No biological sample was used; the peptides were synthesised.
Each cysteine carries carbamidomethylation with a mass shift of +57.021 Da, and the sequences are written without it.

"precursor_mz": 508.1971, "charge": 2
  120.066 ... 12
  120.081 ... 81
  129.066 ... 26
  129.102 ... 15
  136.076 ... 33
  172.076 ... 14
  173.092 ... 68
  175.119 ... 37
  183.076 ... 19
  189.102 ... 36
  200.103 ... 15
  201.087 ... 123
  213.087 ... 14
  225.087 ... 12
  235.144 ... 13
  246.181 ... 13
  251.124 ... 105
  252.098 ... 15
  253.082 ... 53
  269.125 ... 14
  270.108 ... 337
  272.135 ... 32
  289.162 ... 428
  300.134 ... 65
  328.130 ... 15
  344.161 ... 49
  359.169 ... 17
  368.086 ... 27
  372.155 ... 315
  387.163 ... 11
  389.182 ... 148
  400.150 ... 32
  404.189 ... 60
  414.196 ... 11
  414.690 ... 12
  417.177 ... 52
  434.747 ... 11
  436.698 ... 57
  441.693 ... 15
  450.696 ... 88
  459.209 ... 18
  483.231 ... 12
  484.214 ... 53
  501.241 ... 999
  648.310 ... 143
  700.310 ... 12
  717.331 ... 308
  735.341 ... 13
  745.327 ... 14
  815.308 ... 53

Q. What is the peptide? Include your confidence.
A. AQ[Deamidated]S[Phospho]FPDNR (prob. 99%)

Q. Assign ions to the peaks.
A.
120.081	imm F
173.092	a2
175.119	y1
183.076	b2-H2O
201.087	b2
213.087	int. PD
251.124	y4++
270.108	b3-H3PO4
272.135	y2-NH3
289.162	y2
359.169	y6-H3PO4++
368.086	b3
387.163	y3-NH3
404.189	y3
417.177	b4-H3PO4
459.209	prec-H3PO4++
483.231	y4-H2O
484.214	y4-NH3
501.241	y4
648.310	y5
717.331	y6-H3PO4
815.308	y6

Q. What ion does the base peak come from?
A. m/z 501.241 is identified as y4, representing the last 4 residues (PDNR), charge 1+.